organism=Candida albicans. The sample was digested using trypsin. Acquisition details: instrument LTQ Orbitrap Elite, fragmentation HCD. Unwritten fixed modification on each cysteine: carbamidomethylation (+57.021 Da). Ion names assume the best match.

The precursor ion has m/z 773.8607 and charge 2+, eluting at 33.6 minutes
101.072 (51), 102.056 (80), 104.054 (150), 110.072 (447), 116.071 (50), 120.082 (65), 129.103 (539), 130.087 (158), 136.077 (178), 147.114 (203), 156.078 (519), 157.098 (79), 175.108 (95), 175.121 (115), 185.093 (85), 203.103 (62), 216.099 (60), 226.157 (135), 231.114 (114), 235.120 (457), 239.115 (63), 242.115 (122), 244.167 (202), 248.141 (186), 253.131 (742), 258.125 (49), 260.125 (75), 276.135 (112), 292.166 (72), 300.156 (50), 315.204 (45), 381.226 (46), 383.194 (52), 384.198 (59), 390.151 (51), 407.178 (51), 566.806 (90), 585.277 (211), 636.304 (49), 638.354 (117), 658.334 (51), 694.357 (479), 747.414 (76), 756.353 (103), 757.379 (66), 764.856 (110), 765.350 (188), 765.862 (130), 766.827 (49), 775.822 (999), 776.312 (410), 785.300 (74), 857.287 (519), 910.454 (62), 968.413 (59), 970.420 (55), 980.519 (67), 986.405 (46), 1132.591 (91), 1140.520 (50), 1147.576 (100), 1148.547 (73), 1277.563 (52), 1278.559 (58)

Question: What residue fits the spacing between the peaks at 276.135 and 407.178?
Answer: Subtraction gives 131.043, which matches the residue mass of methionine (M) (131.040).

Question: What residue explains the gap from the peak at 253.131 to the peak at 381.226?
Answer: For a gap of 128.095, the match is lysine (K), with residue mass 128.095.

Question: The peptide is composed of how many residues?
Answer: 12 amino acid residues.

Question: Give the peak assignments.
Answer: 156.08 [y1], 253.13 [y2], 381.23 [y3], 910.45 [y7], 636.30 [y10 2+], 276.14 [b2], 407.18 [b3], 235.12 [y2-H2O], 258.13 [b2-H2O], 390.15 [b3-NH3], 986.41 [b8-NH3], 1277.56 [b10-NH3], 101.07 [a1], 248.14 [a2], 764.86 [precursor-H2O 2+], 765.35 [precursor-NH3 2+], 102.06 [imm. E], 104.05 [imm. M], 110.07 [imm. H], 120.08 [imm. F], 136.08 [imm. Y], 1278.56 [b10-NH3 iso1]

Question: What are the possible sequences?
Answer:
1) QFMETHTQYKPH [99%]